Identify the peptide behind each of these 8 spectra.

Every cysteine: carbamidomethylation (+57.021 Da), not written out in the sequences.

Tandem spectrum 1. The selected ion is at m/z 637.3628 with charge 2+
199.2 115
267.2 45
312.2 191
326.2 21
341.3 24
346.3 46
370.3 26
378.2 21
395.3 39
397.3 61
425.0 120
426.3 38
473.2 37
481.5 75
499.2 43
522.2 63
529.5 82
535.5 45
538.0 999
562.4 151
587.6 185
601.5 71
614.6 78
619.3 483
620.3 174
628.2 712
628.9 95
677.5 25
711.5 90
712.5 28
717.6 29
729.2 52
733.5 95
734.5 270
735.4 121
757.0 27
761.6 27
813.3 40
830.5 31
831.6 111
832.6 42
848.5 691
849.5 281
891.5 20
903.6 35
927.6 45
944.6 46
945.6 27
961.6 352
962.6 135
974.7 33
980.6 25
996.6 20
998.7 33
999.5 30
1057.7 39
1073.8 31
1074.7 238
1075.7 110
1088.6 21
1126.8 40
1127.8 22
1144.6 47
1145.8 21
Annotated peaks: 538.0 y10++ | 628.2 precursor-H2O++ | 848.5 y8+ | 961.6 y9+ | 849.5 y8+ 13C | 734.5 y7+ | 1074.7 y10+ | 312.2 b3+ | 587.6 y11++ | 562.4 y5+ | 962.6 y9+ 13C | 735.4 y7+ 13C | 425.0 y8++ | 199.2 b2+ | 831.6 y8-NH3+ | 1075.7 y10+ 13C | 711.5 b7+ | 481.5 y9++ | 397.3 a4+ | 346.3 y3+ | 944.6 y9-NH3+ | 927.6 b9+ | 832.6 y8-NH3+ 13C | 1126.8 b11+ | 998.7 b10+ | 830.5 y8-H2O+ | 712.5 b7+ 13C | 945.6 y9-NH3+ 13C | 677.5 y6+ | 980.6 b10-H2O+ | 1127.8 b11+ 13C
Hits:
- VVLINGDTDAKK picked at isotope +1 (confidence 99%)

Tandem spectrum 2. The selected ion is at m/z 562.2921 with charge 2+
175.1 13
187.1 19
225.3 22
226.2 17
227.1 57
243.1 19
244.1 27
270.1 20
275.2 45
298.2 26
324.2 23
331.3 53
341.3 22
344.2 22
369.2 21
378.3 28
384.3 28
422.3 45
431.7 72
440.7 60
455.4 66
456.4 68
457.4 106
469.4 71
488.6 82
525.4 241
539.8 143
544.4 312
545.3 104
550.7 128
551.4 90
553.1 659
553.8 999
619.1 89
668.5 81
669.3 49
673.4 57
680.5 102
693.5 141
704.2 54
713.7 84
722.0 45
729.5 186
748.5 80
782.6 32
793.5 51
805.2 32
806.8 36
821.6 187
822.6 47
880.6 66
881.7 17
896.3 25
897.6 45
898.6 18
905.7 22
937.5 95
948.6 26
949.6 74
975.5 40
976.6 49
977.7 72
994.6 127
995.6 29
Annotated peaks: 553.1 precursor-H2O++ | 821.6 a7+ | 680.5 y5+ | 937.5 y8+ | 551.4 y4+ | 949.6 a8+ | 977.7 b8+ | 469.4 y8++ | 880.6 y7+ | 331.3 b3+ | 793.5 y6+ | 275.2 y2+ | 422.3 y3+ | 244.1 b2+ | 881.7 y7+ 13C
Hits:
- WGSLEEFKK (confidence 99%)

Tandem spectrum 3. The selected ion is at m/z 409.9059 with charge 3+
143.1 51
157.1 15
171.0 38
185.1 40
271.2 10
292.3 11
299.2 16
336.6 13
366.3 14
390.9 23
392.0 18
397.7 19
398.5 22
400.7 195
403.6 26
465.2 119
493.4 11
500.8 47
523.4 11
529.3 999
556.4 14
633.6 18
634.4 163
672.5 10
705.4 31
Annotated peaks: 529.3 y11++ | 400.7 y7++ | 465.2 y9++ | 143.1 a2+ | 500.8 y10++ | 171.0 b2+ | 390.9 y12+++
Hits:
- GLGAGANPEIGK[+8.0142]K[+8.0142] (confidence 90%)

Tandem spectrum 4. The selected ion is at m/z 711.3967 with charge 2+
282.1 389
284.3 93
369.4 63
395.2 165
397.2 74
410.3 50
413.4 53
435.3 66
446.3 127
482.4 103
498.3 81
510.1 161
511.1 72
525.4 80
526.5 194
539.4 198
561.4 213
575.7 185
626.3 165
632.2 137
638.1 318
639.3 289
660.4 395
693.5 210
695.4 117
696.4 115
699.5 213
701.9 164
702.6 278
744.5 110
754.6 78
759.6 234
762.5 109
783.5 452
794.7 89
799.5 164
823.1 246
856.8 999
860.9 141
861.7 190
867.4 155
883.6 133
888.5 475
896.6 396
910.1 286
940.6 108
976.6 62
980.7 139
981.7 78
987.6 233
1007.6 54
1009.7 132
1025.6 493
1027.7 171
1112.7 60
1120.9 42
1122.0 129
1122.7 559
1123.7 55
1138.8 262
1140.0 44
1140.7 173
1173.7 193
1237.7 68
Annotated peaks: 1122.7 b11-H2O+ | 1025.6 y9+ | 783.5 y7+ | 896.6 y8+ | 282.1 y2+ | 702.6 precursor-H2O++ | 1138.8 y10+ | 539.4 y5+ | 526.5 b5+ | 1140.7 b11+ | 1027.7 b10+ | 395.2 y3+ | 883.6 b8+ | 1009.7 b10-H2O+ | 940.6 b9+ | 482.4 y4+ | 284.3 b3+ | 754.6 b7+ | 397.2 b4+ | 369.4 a4+ | 1112.7 a11+ | 1123.7 b11-H2O+ 13C | 1007.6 y9-H2O+
Hits:
- IAVIEIDEGSIPR[+10.0083] (confidence 99%)

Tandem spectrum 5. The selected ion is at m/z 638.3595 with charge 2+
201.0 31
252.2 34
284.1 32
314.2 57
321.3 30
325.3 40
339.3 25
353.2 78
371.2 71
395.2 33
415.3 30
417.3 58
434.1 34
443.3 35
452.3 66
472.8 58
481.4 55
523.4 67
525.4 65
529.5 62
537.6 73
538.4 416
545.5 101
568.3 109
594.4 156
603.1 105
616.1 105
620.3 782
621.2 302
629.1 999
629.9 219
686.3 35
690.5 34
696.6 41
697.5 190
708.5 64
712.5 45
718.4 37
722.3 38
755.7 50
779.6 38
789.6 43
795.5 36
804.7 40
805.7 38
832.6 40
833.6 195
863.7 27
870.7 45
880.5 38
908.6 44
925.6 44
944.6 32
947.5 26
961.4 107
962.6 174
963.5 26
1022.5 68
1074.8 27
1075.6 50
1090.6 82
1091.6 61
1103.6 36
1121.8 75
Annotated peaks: 629.1 precursor-H2O++ | 538.4 y9++ | 833.6 y7+ | 697.5 y6+ | 962.6 y8+ | 568.3 y5+ | 603.1 y10++ | 1121.8 b10+ | 1022.5 b9+ | 708.5 b6+ | 314.2 b3+ | 481.4 y4+ | 1075.6 y9+ | 908.6 b8+ | 795.5 b7+ | 1103.6 b10-H2O+ | 443.3 b4+ | 690.5 b6-H2O+ | 944.6 y8-H2O+ | 201.0 b2+ | 415.3 a4+ | 963.5 y8+ 13C
Hits:
- AELEK[+8.0142]ESINVK[+8.0142] (confidence 99%)

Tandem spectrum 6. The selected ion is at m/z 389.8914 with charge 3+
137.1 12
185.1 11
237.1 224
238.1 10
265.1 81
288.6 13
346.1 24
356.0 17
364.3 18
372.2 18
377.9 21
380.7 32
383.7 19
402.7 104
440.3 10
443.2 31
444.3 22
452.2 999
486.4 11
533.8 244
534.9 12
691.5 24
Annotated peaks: 452.2 y8++ | 533.8 y9++ | 237.1 a2+ or y2-NH3+ | 402.7 y7++ | 265.1 b2+ | 443.2 y8-H2O++ | 691.5 y6+
Hits:
- TYVLDK[+8.0142]EGVK[+8.0142] (confidence 99%)

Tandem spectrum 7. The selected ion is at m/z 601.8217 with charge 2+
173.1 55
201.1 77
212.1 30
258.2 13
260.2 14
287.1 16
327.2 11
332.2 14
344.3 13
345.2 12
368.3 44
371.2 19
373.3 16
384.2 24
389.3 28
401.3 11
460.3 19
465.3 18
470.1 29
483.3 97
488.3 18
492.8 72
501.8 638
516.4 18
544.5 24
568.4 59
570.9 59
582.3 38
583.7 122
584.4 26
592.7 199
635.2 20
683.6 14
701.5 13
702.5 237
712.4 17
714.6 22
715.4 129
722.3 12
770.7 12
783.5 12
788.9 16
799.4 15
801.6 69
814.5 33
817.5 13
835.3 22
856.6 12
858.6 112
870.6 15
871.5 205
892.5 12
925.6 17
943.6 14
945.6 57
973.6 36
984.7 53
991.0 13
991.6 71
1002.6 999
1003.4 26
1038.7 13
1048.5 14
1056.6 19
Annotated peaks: 1002.6 y10+ | 501.8 y10++ | 871.5 y9+ | 592.7 precursor-H2O++ | 715.4 y7+ | 201.1 b2+ | 492.8 y10-H2O++ | 991.6 b10+ | 568.4 y6+ | 173.1 a2+ | 984.7 y10-H2O+ | 368.3 y4+ | 973.6 b10-H2O+ | 814.5 y8+ | 212.1 y2+ | 470.1 b5-H2O+ | 389.3 b4+ | 1003.4 y10+ 13C | 835.3 b8+ | 635.2 b6+
Hits:
- SIMGVM[+15.9949]SLGVGK[+8.0142] (confidence 99%)

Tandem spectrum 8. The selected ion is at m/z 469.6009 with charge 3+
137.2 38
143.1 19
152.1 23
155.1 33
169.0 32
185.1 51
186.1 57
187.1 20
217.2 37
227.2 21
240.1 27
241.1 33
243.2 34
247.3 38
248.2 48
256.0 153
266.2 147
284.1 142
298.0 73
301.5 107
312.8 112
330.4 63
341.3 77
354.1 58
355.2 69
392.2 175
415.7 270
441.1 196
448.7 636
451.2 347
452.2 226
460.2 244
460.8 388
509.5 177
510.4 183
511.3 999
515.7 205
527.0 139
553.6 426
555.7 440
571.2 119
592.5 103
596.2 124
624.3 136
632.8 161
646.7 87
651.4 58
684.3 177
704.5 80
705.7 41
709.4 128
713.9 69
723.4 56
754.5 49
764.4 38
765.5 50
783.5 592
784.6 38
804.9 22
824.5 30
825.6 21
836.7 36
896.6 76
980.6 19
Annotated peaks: 511.3 y4+ | 448.7 b9++ | 783.5 b8+ | 684.3 b7+ | 392.2 b8++ | 632.8 y11++ | 624.3 y5+ | 571.2 b6+ | 312.8 y5++ | 896.6 b9+ | 723.4 y6+ | 185.1 y1+ | 765.5 b8-H2O+ | 784.6 b8+ 13C | 143.1 b2+
Hits:
- AAVDTLIVIPNDR[+10.0083] (confidence 99%)

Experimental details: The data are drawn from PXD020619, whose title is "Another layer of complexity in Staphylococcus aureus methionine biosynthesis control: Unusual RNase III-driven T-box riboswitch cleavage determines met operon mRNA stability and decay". Sample origin: Staphylococcus aureus subsp. aureus str. Newman. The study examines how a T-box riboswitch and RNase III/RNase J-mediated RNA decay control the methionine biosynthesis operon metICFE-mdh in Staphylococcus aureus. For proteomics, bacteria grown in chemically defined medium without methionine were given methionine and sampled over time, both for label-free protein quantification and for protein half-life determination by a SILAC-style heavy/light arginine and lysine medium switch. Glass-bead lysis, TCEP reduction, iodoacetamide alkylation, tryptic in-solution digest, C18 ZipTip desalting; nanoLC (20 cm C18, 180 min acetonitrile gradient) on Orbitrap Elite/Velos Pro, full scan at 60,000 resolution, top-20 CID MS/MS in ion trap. The enzyme used for digestion was trypsin. Fragment m/z values are accurate only to about 0.5.